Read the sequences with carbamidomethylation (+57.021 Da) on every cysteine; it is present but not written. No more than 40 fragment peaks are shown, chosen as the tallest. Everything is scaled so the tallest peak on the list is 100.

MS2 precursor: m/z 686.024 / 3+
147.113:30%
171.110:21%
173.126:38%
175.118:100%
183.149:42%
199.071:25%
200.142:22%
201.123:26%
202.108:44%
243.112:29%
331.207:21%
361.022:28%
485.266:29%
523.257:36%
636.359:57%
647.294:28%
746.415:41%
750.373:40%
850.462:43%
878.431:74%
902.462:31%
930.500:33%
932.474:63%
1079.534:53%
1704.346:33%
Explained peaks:
- 175.118: y1 +R
- 746.415: y7
- 932.474: y9 +GE
- 1079.534: y10 +F
- 523.257: b5
- 636.359: b6 +I
- 750.373: b7 +N
- 878.431: b8 +Q
- 171.110: AV internal
Rank 1: [Gln->pyro-Glu]-QGRPTINQVFGEGTDAVKR
Match confidence: 90%
Chemical formula: C88H142N28O29
Monoisotopic mass: 2055.0498 Da
Cleavages seen: 8 of 18
Protein match: Rho guanine nucleotide exchange factor TIAM1 (Tiam1, Q60610)
Residues: 707-725
Organism: Mus musculus

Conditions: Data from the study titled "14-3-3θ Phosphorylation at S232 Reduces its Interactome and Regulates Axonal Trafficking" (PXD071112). Sampled organism(s): Mus musculus. Conditions of this sample: material: cerebral cortex; genotype: 14-3-3θ S232D knock-in; sex: male; time: 3 months of age; extract: anti-14-3-3θ immunoprecipitation. Proteins were cut into peptides with trypsin. Acquisition details: instrument LTQ Orbitrap Velos, fragmentation HCD.